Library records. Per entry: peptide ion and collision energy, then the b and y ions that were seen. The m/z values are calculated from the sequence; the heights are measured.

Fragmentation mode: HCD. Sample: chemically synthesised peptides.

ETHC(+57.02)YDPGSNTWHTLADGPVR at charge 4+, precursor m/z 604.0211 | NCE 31
175.119 : 580 = y(1), 186.124 : 115 = y(3)++, 231.098 : 130 = b(2), 274.187 : 15 = y(2), 368.156 : 305 = b(3), 403.642 : 196 = b(6)++,
414.732 : 112 = y(8)++, 418.219 : 49 = y(11)+++, 428.262 : 999 = y(4), 483.262 : 224 = y(9)++, 485.244 : 30 = y(13)+++, 536.602 : 695 = y(15)+++,
543.289 : 227 = y(5), 576.301 : 127 = y(10)++, 614.326 : 342 = y(6), 624.265 : 31 = b(16)+++, 631.741 : 33 = b(11)++, 683.847 : 182 = y(12)++,
691.250 : 82 = b(5), 727.363 : 412 = y(13)++, 727.410 : 286 = y(7), 755.873 : 281 = y(14)++, 804.400 : 771 = y(15)++, 806.277 : 510 = b(6),
828.457 : 334 = y(8), 960.352 : 36 = b(8), 965.516 : 272 = y(9), 1151.596 : 33 = y(10), 1161.427 : 16 = b(10)

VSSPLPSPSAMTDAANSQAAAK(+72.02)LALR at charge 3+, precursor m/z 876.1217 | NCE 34
175.119 : 999 = y(1), 288.203 : 515 = y(2), 359.240 : 120 = y(3), 371.193 : 114 = b(4), 472.324 : 213 = y(4), 484.277 : 121 = b(5),
668.361 : 100 = b(7), 672.440 : 202 = y(5), 743.477 : 458 = y(6), 814.515 : 727 = y(7), 885.552 : 697 = y(8), 1013.610 : 272 = y(9),
1054.524 : 93 = b(11), 1100.642 : 277 = y(10), 1214.685 : 274 = y(11), 1285.722 : 110 = y(12), 1572.834 : 128 = y(15)

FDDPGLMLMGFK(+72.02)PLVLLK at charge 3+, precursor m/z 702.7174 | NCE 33
147.113 : 942 = y(1), 187.144 : 210 = y(3)++, 260.197 : 718 = y(2), 263.103 : 999 = b(2), 341.747 : 182 = y(6)++, 373.281 : 478 = y(3),
378.130 : 927 = b(3), 472.349 : 334 = y(4), 682.486 : 781 = y(6)

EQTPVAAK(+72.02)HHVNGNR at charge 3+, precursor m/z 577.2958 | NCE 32
175.119 : 923 = y(1), 258.108 : 235 = b(2), 346.183 : 130 = y(3), 460.226 : 88 = y(4), 517.268 : 150 = y(8)++, 552.786 : 351 = y(9)++,
555.277 : 224 = b(5), 588.305 : 979 = y(10)++, 637.839 : 187 = y(11)++, 686.366 : 999 = y(12)++, 696.354 : 153 = y(6), 697.352 : 86 = b(7),
736.889 : 135 = y(13)++, 833.413 : 158 = y(7), 897.468 : 53 = b(8), 1033.529 : 17 = y(8), 1034.526 : 154 = b(9), 1104.566 : 17 = y(9),
1175.603 : 146 = y(10)

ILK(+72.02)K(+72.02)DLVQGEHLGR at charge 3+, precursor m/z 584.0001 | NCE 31
175.119 : 999 = y(1), 227.175 : 174 = b(2), 232.140 : 444 = y(2), 314.207 : 58 = b(4)++, 345.224 : 167 = y(3), 427.292 : 224 = b(3),
428.263 : 46 = b(6)++, 482.283 : 284 = y(4), 562.296 : 212 = y(10)++, 611.326 : 84 = y(5), 662.354 : 120 = y(11)++, 668.347 : 420 = y(6),
703.388 : 39 = b(11)++, 742.435 : 81 = b(5), 762.412 : 287 = y(12)++, 796.406 : 500 = y(7), 855.519 : 19 = b(6), 895.474 : 276 = y(8),
1008.559 : 41 = y(9), 1123.585 : 223 = y(10)

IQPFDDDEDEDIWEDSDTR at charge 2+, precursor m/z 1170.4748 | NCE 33
175.119 : 224 = y(1), 242.150 : 347 = b(2), 276.167 : 999 = y(2), 478.226 : 328 = y(4), 593.253 : 382 = y(5), 722.295 : 151 = y(6),
908.374 : 644 = y(7), 1021.458 : 336 = y(8), 1049.903 : 189 = y(17)++, 1136.485 : 255 = y(9), 1265.528 : 129 = y(10), 1380.555 : 128 = y(11)

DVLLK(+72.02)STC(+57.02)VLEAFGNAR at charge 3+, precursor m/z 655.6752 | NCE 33
175.119 : 211 = y(1), 215.103 : 401 = b(2), 246.156 : 43 = y(2), 282.648 : 68 = y(5)++, 328.187 : 400 = b(3), 360.199 : 56 = y(3),
417.220 : 619 = y(4), 441.271 : 137 = b(4), 564.289 : 803 = y(5), 635.326 : 935 = y(6), 641.387 : 240 = b(5), 665.850 : 34 = b(11)++,
728.419 : 34 = b(6), 764.369 : 999 = y(7), 877.453 : 603 = y(8), 976.521 : 149 = y(9)

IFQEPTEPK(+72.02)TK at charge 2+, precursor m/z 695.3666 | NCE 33
147.113 : 28 = y(1), 248.160 : 21 = y(2), 261.160 : 141 = b(2), 389.218 : 148 = b(3), 436.740 : 163 = y(7)++, 448.277 : 20 = y(3),
518.261 : 36 = b(4), 545.329 : 627 = y(4), 674.372 : 64 = y(5), 775.420 : 79 = y(6), 872.472 : 999 = y(7), 1001.515 : 200 = y(8),
1129.573 : 85 = y(9), 1276.642 : 27 = y(10)

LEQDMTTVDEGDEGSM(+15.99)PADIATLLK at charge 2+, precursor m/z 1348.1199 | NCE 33
147.113 : 357 = y(1), 243.134 : 284 = b(2), 260.197 : 249 = y(2), 474.329 : 307 = y(4), 486.219 : 599 = b(4), 545.366 : 582 = y(5),
658.450 : 634 = y(6), 773.477 : 251 = y(7), 941.567 : 999 = y(9), 1533.746 : 332 = y(15)

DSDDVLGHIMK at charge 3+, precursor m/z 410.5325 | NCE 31
147.113 : 638 = y(1), 203.066 : 573 = b(2), 264.652 : 120 = y(4)++, 278.153 : 225 = y(2), 293.163 : 211 = y(5)++, 318.093 : 213 = b(3),
349.705 : 610 = y(6)++, 391.237 : 337 = y(3), 399.239 : 268 = y(7)++, 433.120 : 95 = b(4), 456.752 : 252 = y(8)++, 514.266 : 246 = y(9)++,
528.296 : 173 = y(4), 532.189 : 7 = b(5), 542.242 : 6 = b(10)++, 557.782 : 64 = y(10)++, 585.318 : 999 = y(5), 645.273 : 7 = b(6),
698.402 : 945 = y(6), 797.470 : 111 = y(7), 912.497 : 18 = y(8), 1027.524 : 10 = y(9)